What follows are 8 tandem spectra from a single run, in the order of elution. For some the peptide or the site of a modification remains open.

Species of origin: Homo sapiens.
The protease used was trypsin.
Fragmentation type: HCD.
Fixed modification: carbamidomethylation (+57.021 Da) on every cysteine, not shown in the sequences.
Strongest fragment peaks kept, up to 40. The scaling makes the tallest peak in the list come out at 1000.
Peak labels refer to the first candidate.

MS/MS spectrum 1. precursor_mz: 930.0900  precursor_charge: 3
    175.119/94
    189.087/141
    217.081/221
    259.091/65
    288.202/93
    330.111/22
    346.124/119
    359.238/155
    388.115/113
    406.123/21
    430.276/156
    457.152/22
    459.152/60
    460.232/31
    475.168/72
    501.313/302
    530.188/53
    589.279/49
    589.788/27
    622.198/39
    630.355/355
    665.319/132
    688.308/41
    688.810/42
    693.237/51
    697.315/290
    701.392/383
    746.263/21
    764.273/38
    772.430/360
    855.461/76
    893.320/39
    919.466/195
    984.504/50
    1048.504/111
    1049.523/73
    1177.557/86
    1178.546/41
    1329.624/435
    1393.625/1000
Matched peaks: 175.119 -> y1; 288.202 -> y2; 359.238 -> y3; 430.276 -> y4; 501.313 -> y5; 630.355 -> y6; 701.392 -> y7; 772.430 -> y8; 1393.625 -> b11-H2O; 697.315 -> b11-H2O^2; 189.087 -> int SE-CO; 217.081 -> int SE; 259.091 -> int EE; 346.124 -> int SEE; 475.168 -> int SEEE
Likeliest peptide: [+42.0106]-HDKEDFPASWRSEEEMAAEAAALR
Reliability: high
Theoretical neutral mass: 2787.2559 Da; Precursor error: -2.8 ppm; Backbone bonds with an ion: 8 of 23; Protein match: Bis(5'-adenosyl)-triphosphatase (FHIT, P49789); Protein's organism: Homo sapiens

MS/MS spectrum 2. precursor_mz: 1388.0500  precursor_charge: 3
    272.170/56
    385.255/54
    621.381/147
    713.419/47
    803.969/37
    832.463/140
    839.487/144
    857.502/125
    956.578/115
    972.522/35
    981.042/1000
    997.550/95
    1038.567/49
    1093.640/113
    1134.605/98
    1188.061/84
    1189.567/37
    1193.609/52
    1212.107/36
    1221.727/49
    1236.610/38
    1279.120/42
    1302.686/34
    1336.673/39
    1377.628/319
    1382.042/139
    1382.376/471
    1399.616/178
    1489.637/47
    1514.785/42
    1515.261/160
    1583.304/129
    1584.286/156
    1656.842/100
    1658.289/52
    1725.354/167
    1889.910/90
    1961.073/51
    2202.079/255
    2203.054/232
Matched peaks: 272.170 -> y2; 385.255 -> y3; 621.381 -> y5; 857.502 -> y7; 956.578 -> y8; 1093.640 -> y9; 1221.727 -> y10; 803.969 -> y14^2; 839.487 -> y15^2; 1961.073 -> y18; 981.042 -> y18^2; 1038.567 -> y19^2; 1514.785 -> y28^2; 1583.304 -> y29^2; 1656.842 -> y30^2; 1725.354 -> y31^2; 713.419 -> b7; 997.550 -> b9; 1134.605 -> b10; 2202.079 -> b20; 972.522 -> y18-NH3^2; 832.463 -> b8-H2O; 1382.042 -> prec-H2O^3; 1382.376 -> prec-NH3^3
Likeliest peptide: VGTVVEKHFHGTSLTFSMQDGPEAGQTVKHVHVHVLPR
Reliability: high
Theoretical neutral mass: 4161.1331 Da; Precursor error: -1.2 ppm; Backbone bonds with an ion: 15 of 37; Protein match: Bis(5'-adenosyl)-triphosphatase (FHIT, P49789); Protein's organism: Homo sapiens

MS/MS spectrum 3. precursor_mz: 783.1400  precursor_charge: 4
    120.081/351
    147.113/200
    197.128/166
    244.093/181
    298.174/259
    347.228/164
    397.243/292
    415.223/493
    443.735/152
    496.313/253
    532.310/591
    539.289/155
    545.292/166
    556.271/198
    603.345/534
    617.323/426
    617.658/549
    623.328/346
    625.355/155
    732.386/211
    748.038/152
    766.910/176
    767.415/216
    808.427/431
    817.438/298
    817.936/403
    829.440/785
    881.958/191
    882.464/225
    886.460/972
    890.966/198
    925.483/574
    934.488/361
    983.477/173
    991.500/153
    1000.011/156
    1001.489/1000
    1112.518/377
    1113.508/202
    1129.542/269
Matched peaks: 147.113 -> y1; 347.228 -> y3; 532.310 -> y5; 603.345 -> y6; 732.386 -> y7; 829.440 -> y8; 415.223 -> y8^2; 886.460 -> y9; 443.735 -> y9^2; 1001.489 -> y10; 1129.542 -> y11; 617.323 -> b11^2; 983.477 -> y10-H2O; 1112.518 -> y11-NH3; 556.271 -> y11-H2O^2; 244.093 -> int QD; 120.081 -> Imm-F
Likeliest peptide: [+42.0106]-VGTVVEKHFHGTSLTFSMQDGPEAGQTVK
Reliability: high
Theoretical neutral mass: 3128.5237 Da; Precursor error: +2.3 ppm; Backbone bonds with an ion: 10 of 28; Protein match: Bis(5'-adenosyl)-triphosphatase (FHIT, P49789); Protein's organism: Homo sapiens

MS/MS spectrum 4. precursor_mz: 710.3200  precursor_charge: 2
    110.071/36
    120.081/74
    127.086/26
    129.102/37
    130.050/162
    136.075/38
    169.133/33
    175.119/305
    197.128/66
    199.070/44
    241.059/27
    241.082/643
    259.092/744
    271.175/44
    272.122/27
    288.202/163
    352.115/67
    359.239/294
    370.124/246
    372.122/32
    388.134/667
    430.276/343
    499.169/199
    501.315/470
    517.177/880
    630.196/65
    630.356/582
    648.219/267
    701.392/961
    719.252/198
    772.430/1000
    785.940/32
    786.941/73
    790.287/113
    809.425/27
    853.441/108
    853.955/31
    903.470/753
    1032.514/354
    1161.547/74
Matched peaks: 175.119 -> y1; 288.202 -> y2; 359.239 -> y3; 430.276 -> y4; 501.315 -> y5; 630.356 -> y6; 701.392 -> y7; 772.430 -> y8; 903.470 -> y9; 1032.514 -> y10; 1161.547 -> y11; 130.050 -> b1; 259.092 -> b2; 388.134 -> b3; 517.177 -> b4; 648.219 -> b5; 719.252 -> b6; 790.287 -> b7; 271.175 -> y2-NH3; 241.082 -> b2-H2O; 370.124 -> b3-H2O; 499.169 -> b4-H2O; 272.122 -> int AAE
Likeliest peptide: [+42.0106]-SEEEMAAEAAALR
Reliability: high
Theoretical neutral mass: 1418.6348 Da; Precursor error: -6.6 ppm; Backbone bonds with an ion: 12 of 12; Protein match: Bis(5'-adenosyl)-triphosphatase (FHIT, P49789); Protein's organism: Homo sapiens

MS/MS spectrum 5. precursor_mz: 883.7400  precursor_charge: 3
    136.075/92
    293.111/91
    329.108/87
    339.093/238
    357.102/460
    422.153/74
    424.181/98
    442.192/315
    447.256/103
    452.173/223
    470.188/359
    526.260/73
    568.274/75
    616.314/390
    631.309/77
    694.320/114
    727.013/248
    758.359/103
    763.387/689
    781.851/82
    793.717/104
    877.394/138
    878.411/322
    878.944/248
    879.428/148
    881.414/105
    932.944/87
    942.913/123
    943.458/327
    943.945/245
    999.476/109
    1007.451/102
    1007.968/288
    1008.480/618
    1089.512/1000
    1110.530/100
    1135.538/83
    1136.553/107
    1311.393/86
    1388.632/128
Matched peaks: 616.314 -> y5; 763.387 -> y6; 878.411 -> y7; 1007.451 -> y8; 1135.538 -> y9; 568.274 -> y9^2; 694.320 -> y11^2; 758.359 -> y12^2; 878.944 -> y14^2; 943.458 -> y15^2; 1007.968 -> y16^2; 1089.512 -> y17^2; 999.476 -> y16-NH3^2; 877.394 -> b14-H2O^2; 293.111 -> int YE; 422.153 -> int YEE; 136.075 -> Imm-Y
Likeliest peptide: [+42.0106]-NDSIYEELQKHDKEDFPASWR
Reliability: high
Theoretical neutral mass: 2648.2143 Da; Precursor error: -6.1 ppm; Backbone bonds with an ion: 11 of 20; Protein match: Bis(5'-adenosyl)-triphosphatase (FHIT, P49789); Protein's organism: Homo sapiens

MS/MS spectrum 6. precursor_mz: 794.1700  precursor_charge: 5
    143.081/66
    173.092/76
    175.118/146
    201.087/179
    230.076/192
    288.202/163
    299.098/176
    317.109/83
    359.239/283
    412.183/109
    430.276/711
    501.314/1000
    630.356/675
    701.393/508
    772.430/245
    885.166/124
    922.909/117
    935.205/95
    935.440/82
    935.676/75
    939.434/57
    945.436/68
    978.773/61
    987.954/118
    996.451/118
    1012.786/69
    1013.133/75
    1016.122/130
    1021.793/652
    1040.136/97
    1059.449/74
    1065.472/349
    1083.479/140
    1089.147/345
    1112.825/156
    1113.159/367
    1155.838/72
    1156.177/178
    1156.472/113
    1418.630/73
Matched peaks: 175.118 -> y1; 288.202 -> y2; 359.239 -> y3; 430.276 -> y4; 501.314 -> y5; 630.356 -> y6; 701.393 -> y7; 772.430 -> y8; 939.434 -> y17^2; 230.076 -> b2; 317.109 -> b3; 922.909 -> b15^2; 996.451 -> b16^2; 978.773 -> b24^3; 1021.793 -> b25^3; 1065.472 -> b26^3; 1089.147 -> b27^3; 1112.825 -> b28^3; 1155.838 -> b29^3; 299.098 -> b3-H2O; 412.183 -> b4-H2O; 143.081 -> int AA; 173.092 -> int AE-CO; 201.087 -> int AE; 1113.159 -> b28^3+i; 1156.177 -> b29^3+i
Likeliest peptide: NDSIYEELQKHDKEDFPASWRSEEEMAAEAAALR via the M+1 peak
Reliability: high
Theoretical neutral mass: 3964.8174 Da; Backbone bonds with an ion: 15 of 33; Protein match: Bis(5'-adenosyl)-triphosphatase (FHIT, P49789); Protein's organism: Homo sapiens

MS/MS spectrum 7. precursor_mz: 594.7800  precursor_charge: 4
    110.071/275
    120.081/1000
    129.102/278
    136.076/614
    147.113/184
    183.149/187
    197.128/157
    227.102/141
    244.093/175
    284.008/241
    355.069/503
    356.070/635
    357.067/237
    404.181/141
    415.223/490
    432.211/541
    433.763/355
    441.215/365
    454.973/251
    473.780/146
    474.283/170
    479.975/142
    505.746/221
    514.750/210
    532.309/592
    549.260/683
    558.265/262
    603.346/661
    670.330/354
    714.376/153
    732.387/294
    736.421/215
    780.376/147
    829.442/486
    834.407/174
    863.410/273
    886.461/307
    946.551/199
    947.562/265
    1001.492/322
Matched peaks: 147.113 -> y1; 532.309 -> y5; 603.346 -> y6; 732.387 -> y7; 829.442 -> y8; 415.223 -> y8^2; 886.461 -> y9; 1001.492 -> y10; 780.376 -> b7; 441.215 -> b8^2; 514.750 -> b9^2; 558.265 -> b10^2; 129.102 -> y1-H2O; 714.376 -> y7-H2O; 404.181 -> b3-H2O; 863.410 -> b8-H2O; 432.211 -> b8-H2O^2; 505.746 -> b9-H2O^2; 549.260 -> b10-H2O^2; 227.102 -> int PE; 244.093 -> int QD; 110.071 -> Imm-H; 120.081 -> Imm-F
Likeliest peptide: HFHGTSLTFSMQDGPEAGQTVK via the M+1 peak
Reliability: moderate
Next best: HFHGTSLTFSMQ[+0.9840]DGPEAGQTVK, very low
The 1 Da shift has two readings: isotope or deamidation.
Protein match: Bis(5'-adenosyl)-triphosphatase (FHIT, P49789); Protein's organism: Homo sapiens

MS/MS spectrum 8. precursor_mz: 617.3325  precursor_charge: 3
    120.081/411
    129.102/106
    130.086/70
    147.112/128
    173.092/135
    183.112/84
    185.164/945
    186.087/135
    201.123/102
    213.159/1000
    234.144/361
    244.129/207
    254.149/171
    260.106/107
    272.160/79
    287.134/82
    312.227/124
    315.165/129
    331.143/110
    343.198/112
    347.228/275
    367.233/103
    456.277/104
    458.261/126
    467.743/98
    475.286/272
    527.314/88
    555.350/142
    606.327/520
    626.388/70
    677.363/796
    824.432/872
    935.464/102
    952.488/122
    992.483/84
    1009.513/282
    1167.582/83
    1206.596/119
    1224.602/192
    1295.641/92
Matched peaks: 147.112 -> y1; 234.144 -> y2; 347.228 -> y3; 475.286 -> y4; 606.327 -> y5; 677.363 -> y6; 824.432 -> y7; 952.488 -> y8; 1009.513 -> y9; 1167.582 -> y11; 1224.602 -> y12; 1295.641 -> y13; 213.159 -> b2; 312.227 -> b3; 555.350 -> b6; 626.388 -> b7; 129.102 -> y1-H2O; 130.086 -> y1-NH3; 458.261 -> y4-NH3; 935.464 -> y8-NH3; 467.743 -> y8-H2O^2; 992.483 -> y9-NH3; 1206.596 -> y12-H2O; 185.164 -> a2; 173.092 -> int TA; 183.112 -> int VT-H2O; 186.087 -> int GQ; 201.123 -> int VT; 244.129 -> int TAA; 254.149 -> int VTA-H2O; 260.106 -> int MQ; 272.160 -> int VTA; 287.134 -> int TGQ; 315.165 -> int TAAA; 331.143 -> int AMQ; 343.198 -> int VTAA; 120.081 -> Imm-F
Likeliest peptide: VLVTAAAGGTGQFAMQLSK
Reliability: very high
Theoretical neutral mass: 1848.9768 Da; Precursor error: -0.6 ppm; Backbone bonds with an ion: 14 of 18; Protein match: Prostaglandin reductase 3 (PTGR3, Q8N4Q0); Protein's organism: Homo sapiens